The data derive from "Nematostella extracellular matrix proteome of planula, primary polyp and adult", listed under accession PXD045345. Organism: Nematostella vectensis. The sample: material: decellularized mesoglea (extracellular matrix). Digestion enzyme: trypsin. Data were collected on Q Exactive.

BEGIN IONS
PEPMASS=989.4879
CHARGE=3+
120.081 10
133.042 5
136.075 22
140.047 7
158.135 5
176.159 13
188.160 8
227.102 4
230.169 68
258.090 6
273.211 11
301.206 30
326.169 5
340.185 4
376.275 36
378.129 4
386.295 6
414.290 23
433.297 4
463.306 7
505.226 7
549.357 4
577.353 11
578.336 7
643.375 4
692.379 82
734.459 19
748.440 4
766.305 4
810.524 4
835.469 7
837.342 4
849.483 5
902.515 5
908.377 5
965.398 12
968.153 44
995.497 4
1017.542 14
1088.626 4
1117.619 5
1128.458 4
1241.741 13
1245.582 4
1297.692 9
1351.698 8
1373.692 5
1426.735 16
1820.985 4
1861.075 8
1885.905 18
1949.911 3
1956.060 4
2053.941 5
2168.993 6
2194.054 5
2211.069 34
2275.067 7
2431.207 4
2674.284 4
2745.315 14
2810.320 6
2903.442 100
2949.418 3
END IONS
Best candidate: (tmt)-ALYDPIDFNM(ox)DEYREDIGTSK(tmt) (99%)
Molecular formula: C125[13C]8H202N28[15N]2O44S | Calculated mass: 2965.4421 Da | Error: -0.1 ppm | Share of listed intensity explained: 60% | Source protein: Peptidase M20 dimerisation domain-containing protein (NEMVEDRAFT_v1g183701, A7RZC0) | Location: 277-297 | Protein's organism: Nematostella vectensis | Stretches of unproven order: P5-I6, F8-D11, Y13-E15, I17-T19
Matched peaks: [(376.275, "y1+"), (463.306, "y2+"), (734.459, "y5+"), (849.483, "y6+"), (1297.692, "y9+"), (1426.735, "y10+"), (1949.911, "y14+"), (2275.067, "y17+"), (301.206, "b1+"), (414.290, "b2+"), (577.353, "b3+"), (692.379, "b4+"), (902.515, "b6+"), (1017.542, "b7+"), (1885.905, "y14-CH4SO+"), (2211.069, "y17-CH4SO+"), (2168.993, "b16-CH4SO+"), (273.211, "a1+"), (386.295, "a2+"), (549.357, "a3+"), (968.153, "parent-CH4SO+++"), (326.169, "internal DPI"), (120.081, "immonium F"), (136.075, "immonium Y"), (230.169, "cleaved tag")]